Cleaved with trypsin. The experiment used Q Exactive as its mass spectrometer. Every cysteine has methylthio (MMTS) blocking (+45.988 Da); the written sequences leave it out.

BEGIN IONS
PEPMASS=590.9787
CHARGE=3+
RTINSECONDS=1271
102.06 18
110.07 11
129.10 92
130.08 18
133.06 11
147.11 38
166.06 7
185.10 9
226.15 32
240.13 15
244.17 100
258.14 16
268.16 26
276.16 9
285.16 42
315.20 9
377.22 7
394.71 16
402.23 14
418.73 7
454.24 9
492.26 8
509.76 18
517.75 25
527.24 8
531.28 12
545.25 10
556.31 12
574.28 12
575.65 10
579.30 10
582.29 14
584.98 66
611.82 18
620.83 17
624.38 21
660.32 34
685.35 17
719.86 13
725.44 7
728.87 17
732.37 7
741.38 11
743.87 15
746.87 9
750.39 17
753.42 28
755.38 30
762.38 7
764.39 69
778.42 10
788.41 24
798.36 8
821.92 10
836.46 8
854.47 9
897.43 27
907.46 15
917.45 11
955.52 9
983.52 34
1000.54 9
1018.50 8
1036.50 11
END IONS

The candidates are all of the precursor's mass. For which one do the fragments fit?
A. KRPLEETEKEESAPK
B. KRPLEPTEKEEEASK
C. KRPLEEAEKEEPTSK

A: KRPLEETEKEESAPK. Count the b and y ions that match: 24 for A, 5 for B and 9 for C.

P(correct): 99%
Marked peaks:
mz,ion
147.11,y1+
244.17,y2+
402.23,y4+
531.28,y5+
660.32,y6+
788.41,y7+
394.71,y7++
917.45,y8+
1018.50,y9+
509.76,y9++
574.28,y10++
743.87,y13++
821.92,y14++
624.38,b5+
753.42,b6+
377.22,b6++
854.47,b7+
983.52,b8+
492.26,b8++
556.31,b9++
620.83,b10++
685.35,b11++
728.87,b12++
764.39,b13++
129.10,y1-H2O+
836.46,b7-H2O+
418.73,b7-H2O++
611.82,b10-H2O++
719.86,b12-H2O++
755.38,b13-H2O++
955.52,a8+
584.98,precursor-H2O+++
102.06,immonium E